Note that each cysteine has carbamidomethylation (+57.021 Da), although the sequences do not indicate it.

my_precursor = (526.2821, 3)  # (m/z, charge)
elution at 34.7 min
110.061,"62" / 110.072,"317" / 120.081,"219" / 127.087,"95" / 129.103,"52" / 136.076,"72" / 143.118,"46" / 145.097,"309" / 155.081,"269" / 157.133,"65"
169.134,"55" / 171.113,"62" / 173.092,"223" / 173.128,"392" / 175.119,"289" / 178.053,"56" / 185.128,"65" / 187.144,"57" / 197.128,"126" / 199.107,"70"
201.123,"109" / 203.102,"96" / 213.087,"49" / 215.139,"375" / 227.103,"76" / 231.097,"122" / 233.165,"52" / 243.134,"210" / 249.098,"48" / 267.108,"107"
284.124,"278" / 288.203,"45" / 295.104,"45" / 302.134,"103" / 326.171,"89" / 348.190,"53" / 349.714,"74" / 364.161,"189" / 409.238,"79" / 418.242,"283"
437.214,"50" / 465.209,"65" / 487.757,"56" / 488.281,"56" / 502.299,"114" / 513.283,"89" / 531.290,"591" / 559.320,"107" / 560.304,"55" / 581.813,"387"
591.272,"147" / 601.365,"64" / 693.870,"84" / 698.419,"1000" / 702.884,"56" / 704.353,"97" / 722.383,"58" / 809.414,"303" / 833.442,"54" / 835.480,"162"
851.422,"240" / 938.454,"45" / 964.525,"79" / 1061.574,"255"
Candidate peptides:
  ATEITPEHPVLVDR (0.99)
PTMs: none
Formula: C69H113N19O23
Calculated mass: 1575.8257 Da
Error: -0.8 ppm
Matched intensity: 70%
Cleavages seen: 10 of 13
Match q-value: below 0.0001
Neutral mass: 1575.824 Da
Annotated peaks:
110.061,"62" [none] / 110.072,"317" [imm(H)] / 120.081,"219" [none] / 127.087,"95" [none] / 129.103,"52" [none] / 136.076,"72" [none] / 143.118,"46" [none] / 145.097,"309" [a_2] / 155.081,"269" [b_2-H2O] / 157.133,"65" [none]
169.134,"55" [int. PV-CO] / 171.113,"62" [int. TP-CO] / 173.092,"223" [b_2] / 173.128,"392" [none] / 175.119,"289" [y_1] / 178.053,"56" [none] / 185.128,"65" [none] / 187.144,"57" [int. IT-CO] / 197.128,"126" [int. PV] / 199.107,"70" [int. TP]
201.123,"109" [none] / 203.102,"96" [int. TE-CO] / 213.087,"49" [int. TE-H2O] / 215.139,"375" [int. IT] / 227.103,"76" [int. PE] / 231.097,"122" [int. TE] / 233.165,"52" [none] / 243.134,"210" [int. EI] / 249.098,"48" [int. EH-H2O] / 267.108,"107" [int. EH]
284.124,"278" [b_3-H2O] / 288.203,"45" [none] / 295.104,"45" [none] / 302.134,"103" [b_3] / 326.171,"89" [none] / 348.190,"53" [none] / 349.714,"74" [y_6++] / 364.161,"189" [int. PEH] / 409.238,"79" [y_7-H2O++] / 418.242,"283" [y_7++]
437.214,"50" [none] / 465.209,"65" [int. TPEH] / 487.757,"56" [none] / 488.281,"56" [none] / 502.299,"114" [y_4] / 513.283,"89" [none] / 531.290,"591" [y_9++] / 559.320,"107" [none] / 560.304,"55" [none] / 581.813,"387" [y_10++]
591.272,"147" [none] / 601.365,"64" [y_5] / 693.870,"84" [y_12-H2O++] / 698.419,"1000" [y_6] / 702.884,"56" [y_12++] / 704.353,"97" [none] / 722.383,"58" [none] / 809.414,"303" [none] / 833.442,"54" [none] / 835.480,"162" [y_7]
851.422,"240" [none] / 938.454,"45" [none] / 964.525,"79" [y_8] / 1061.574,"255" [y_9]
Likely co-fragmented peptide: SIFLNENSK/2 at m/z 526.28, with b_2 201.123, b_3 348.190, y_5 591.272, y_6 704.353, y_7 851.422

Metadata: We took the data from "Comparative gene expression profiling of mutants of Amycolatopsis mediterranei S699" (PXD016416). The sample comes from Amycolatopsis mediterranei S699. Sample conditions: material: cells. Digestion was done with trypsin. The mass spectrometer was Q Exactive.